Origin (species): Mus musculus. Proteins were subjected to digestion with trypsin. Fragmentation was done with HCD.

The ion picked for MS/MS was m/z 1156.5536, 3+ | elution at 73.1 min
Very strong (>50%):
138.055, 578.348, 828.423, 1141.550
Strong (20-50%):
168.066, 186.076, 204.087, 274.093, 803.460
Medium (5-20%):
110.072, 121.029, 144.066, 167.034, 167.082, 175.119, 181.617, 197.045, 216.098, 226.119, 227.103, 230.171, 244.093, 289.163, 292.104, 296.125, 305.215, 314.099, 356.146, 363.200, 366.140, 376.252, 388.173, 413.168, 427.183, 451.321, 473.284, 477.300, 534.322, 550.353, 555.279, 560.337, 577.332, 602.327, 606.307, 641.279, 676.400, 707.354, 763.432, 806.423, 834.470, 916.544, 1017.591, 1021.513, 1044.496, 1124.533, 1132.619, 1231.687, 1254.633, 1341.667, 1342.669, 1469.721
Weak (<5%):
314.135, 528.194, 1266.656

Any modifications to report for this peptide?
Yes. Modification list: a TMTpro tag on the N-terminus and phosphorylation on S10.

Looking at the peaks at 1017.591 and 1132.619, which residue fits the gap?
Subtraction gives 115.028, which matches the residue mass of aspartate (D) (115.027).

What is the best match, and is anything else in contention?
(+304.21)-ATTPQLTDVS(+79.97)EDLDQQSLPSEPEEALNR (confidence 98%)

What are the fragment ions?
175.119: y1 | 216.098: int(QS) | 226.119: int(PQ) | 227.103: int(EP) | 244.093: int(DQ) | 289.163: y2 | 296.125: int(PSE-H2O) | 305.215: intact tag | 314.135: int(PSE) | 356.146: int(EPE) | 376.252: b1 | 427.183: int(PEEA) | 473.284: y4 | 477.300: b2 | 550.353: a3 | 555.279: int(PQLTD) | 560.337: b3-H2O | 578.348: b3 | 602.327: y5 | 803.460: b5 | 828.423: y7 | 916.544: b6 | 1017.591: b7 | 1044.496: y9 | 1124.533: y10-NH3 | 1132.619: b8 | 1141.550: y10 | 1231.687: b9 | 1254.633: y11 | 1341.667: y12 | 1342.669: y12 13C | 1469.721: y13

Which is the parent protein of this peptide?
Reticulophagy regulator 2 (Retreg2, Q6NS82), residues 323 to 350.

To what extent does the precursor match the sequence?
The calculated m/z equals 1156.5511; accordingly, the error equals +2.2 ppm.

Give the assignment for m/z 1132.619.
m/z: 1132.619 | Ion: b8 | Description: the first 8 residues (ATTPQLTD), charge 1+